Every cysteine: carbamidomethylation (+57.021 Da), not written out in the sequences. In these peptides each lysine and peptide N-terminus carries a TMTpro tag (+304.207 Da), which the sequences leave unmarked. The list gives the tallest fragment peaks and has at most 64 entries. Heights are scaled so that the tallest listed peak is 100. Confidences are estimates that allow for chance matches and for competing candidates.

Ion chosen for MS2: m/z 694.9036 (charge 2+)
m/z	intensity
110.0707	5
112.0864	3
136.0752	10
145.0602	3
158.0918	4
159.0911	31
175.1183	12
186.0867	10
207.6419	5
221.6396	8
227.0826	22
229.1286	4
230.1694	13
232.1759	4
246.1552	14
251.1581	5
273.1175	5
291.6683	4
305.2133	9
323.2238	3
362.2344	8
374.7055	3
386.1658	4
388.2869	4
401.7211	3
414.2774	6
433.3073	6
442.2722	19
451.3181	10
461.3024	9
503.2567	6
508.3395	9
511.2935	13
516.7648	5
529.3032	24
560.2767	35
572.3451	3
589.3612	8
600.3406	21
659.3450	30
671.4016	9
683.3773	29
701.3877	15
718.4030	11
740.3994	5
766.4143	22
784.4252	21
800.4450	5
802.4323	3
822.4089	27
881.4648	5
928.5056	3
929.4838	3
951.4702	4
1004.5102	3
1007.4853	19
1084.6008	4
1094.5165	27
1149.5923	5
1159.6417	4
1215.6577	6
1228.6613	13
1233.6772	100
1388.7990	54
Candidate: GVQEYGK
Conf.: strong, 90%
Elemental formula: C50[13C]14H103N11[15N]4O18 | Calculated mass: 1387.7957 Da | Mass error: -2.2 ppm | Cleavages seen: 6 of 6 | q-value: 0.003 | Observed mass: 1387.793 Da | Order not shown by the fragments: none
Labelled peaks:
precursor 1388.7990
b_4 718.4030
y_1 451.3181
Y immonium 136.0752
b_2 461.3024
whole tag 305.2133
y_2 508.3395
y_3 671.4016
b_1 362.2344
b_3 589.3612
a_2 433.3073
b_5 881.4648
y_4 800.4450
y_5 928.5056

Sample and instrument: The sample was digested using trypsin. The peptides were measured on Orbitrap Exploris 480. The software merged each recognised isotope cluster into one peak at charge 1.